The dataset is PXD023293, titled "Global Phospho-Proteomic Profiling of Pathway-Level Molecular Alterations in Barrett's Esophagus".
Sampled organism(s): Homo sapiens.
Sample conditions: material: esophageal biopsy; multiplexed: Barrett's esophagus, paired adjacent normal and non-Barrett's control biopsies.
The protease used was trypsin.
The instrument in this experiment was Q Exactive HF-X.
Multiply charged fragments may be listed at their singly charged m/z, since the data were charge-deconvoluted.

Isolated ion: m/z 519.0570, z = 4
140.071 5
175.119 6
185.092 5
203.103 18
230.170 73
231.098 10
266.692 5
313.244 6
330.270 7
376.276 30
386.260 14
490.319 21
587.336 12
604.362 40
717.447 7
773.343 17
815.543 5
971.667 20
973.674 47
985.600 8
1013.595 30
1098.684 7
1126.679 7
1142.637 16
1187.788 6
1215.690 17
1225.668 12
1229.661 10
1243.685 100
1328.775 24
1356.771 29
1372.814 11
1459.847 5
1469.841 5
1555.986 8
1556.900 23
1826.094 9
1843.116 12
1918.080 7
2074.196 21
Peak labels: 203.10 [a2], 230.17 [whole tag], 231.10 [b2], 376.28 [y1], 490.32 [y2], 587.34 [y3-NH3], 604.36 [y3], 717.45 [y4], 773.34 [b6], 1187.79 [y6], 1215.69 [a8], 1225.67 [b8-H2O], 1243.69 [b8], 1328.78 [a9], 1356.77 [b9], 1469.84 [b10], 1826.09 [y11-NH3], 1843.12 [y11]
Rank 1: TEEREQIK[TMT6plex]LLNNK[TMT6plex] (near certain, 99%)
PTMs: a TMT 6/10/11-plex tag on K8 and a TMT 6/10/11-plex tag on K13
Mass error: -0.3 ppm
Share of listed intensity explained: 62%
Bonds covered: 8 of 12
Protein match: Keratin, type II cytoskeletal 4 (KRT4, P19013)
Measured neutral mass: 2072.199 Da
Order not fixed by the main ion series: T1-E2, E3-Q6